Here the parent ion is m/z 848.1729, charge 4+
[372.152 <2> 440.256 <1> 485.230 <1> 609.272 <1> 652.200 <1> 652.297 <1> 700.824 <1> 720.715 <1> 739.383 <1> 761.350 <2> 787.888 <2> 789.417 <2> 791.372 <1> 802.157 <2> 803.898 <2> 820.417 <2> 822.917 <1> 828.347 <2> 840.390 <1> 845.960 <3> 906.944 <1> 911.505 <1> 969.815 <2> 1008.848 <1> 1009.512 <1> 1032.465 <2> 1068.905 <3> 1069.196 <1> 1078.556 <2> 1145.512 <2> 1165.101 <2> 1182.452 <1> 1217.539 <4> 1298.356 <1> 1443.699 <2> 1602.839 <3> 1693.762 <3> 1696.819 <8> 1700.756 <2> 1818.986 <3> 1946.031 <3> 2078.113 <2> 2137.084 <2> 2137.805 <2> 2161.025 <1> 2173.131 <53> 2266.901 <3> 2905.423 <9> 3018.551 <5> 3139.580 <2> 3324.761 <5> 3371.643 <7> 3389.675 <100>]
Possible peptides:
1. NAGEIGEM[Oxidation]KDGVPEGAQLQGPVHRNPTYRPR: weak, 60%
Neutral mass: 3388.662 Da
Annotated peaks:
y19: 2173.131
y26: 2905.423
y27: 3018.551
b12: 1217.539
y14++: 845.960
y15: 1818.986
b4: 372.152
y13++: 789.417
y19-NH3++: 1078.556
y21++: 1165.101
b5: 485.230
b12++: 609.272

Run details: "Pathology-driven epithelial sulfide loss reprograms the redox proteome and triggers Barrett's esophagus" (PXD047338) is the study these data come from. Taxonomy: Homo sapiens. Conditions of this sample: material: esophageal biopsy. Proteins were subjected to digestion with trypsin. Acquisition instrument: timsTOF Pro 2.